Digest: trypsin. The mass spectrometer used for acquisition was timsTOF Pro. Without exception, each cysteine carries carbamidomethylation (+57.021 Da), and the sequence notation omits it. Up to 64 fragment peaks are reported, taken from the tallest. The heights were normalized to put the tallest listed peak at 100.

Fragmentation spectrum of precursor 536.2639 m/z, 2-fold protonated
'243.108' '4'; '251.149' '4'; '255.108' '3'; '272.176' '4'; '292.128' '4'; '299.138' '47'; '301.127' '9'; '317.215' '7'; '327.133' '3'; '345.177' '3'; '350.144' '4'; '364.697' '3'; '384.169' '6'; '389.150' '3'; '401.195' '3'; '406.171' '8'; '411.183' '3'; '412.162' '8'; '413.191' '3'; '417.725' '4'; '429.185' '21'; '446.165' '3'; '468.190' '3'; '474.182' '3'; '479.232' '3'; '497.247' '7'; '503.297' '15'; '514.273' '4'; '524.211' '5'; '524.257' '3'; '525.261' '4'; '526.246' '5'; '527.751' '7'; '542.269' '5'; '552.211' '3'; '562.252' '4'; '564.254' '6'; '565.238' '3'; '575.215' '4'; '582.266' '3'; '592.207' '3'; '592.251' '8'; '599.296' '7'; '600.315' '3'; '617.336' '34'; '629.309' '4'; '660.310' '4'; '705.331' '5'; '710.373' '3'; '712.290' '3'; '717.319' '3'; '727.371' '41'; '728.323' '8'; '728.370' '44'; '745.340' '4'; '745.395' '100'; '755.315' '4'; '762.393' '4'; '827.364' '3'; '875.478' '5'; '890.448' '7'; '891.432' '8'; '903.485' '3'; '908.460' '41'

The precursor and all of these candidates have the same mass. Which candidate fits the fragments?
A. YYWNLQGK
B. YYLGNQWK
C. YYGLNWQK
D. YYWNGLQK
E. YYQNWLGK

Candidate E: YYQNWLGK. Matched b and y ions: 3 for A, 4 for B, 4 for C, 3 for D and 7 for E.

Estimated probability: 99%
Annotation: int. QN = 243.108, int. YQ = 292.128, a2+ = 299.138, int. NW = 301.127, y3+ = 317.215, b2+ = 327.133, int. YQN = 406.171, int. QNW = 429.185, y4+ = 503.297, precursor-NH3++ = 527.751, int. QNWL = 542.269, b4-NH3+ = 552.211, int. YQNW = 592.251, y5-NH3+ = 600.315, y5+ = 617.336, y6-NH3+ = 728.370, y6+ = 745.395, b5+ = 755.315, y7-NH3+ = 891.432, y7+ = 908.460